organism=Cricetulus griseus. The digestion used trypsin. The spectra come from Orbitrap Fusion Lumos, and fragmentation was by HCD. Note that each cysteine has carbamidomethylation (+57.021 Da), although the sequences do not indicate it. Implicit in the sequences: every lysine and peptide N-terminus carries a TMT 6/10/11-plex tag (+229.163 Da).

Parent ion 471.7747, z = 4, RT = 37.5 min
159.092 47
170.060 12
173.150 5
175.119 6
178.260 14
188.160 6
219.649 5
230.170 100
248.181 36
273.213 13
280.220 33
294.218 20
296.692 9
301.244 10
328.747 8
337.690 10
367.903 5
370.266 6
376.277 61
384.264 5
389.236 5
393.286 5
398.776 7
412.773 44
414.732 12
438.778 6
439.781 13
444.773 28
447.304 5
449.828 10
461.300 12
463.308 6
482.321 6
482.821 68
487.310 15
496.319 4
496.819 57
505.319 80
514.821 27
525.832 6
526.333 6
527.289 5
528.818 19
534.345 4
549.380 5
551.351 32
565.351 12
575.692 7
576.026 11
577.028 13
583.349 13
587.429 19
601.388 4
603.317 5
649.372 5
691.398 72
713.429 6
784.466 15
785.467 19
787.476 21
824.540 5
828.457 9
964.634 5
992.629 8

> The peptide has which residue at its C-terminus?
Lysine, written K.

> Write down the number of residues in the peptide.
Number of residues: 10.

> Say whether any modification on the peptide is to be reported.
Yes. Modification list: oxidation on M3.

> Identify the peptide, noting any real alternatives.
#1 KPM[Oxidation]GPAHWEK, probability 99%

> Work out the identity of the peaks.
y1 (376.28); y2 (505.32); y3 (691.40); y4 (828.46); y4^2+ (414.73); y7^2+ (527.29); b1 (587.43); b1^2+ (294.22); b4^2+ (444.77); b6^2+ (528.82); y2-18 (487.31); y3-17^2+ (337.69); b4-64 (824.54); b6-64 (992.63); Imm-W (159.09); intact tag (230.17)

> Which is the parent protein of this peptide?
Protein FAM98A isoform X2 (Fam98a, A0A9J7GFW7), residues 217 to 226; the same sequence is also encoded elsewhere (other genes: 2).

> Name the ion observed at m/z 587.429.
That peak, m/z 587.429, is b1: the first residue (K), charge 1+.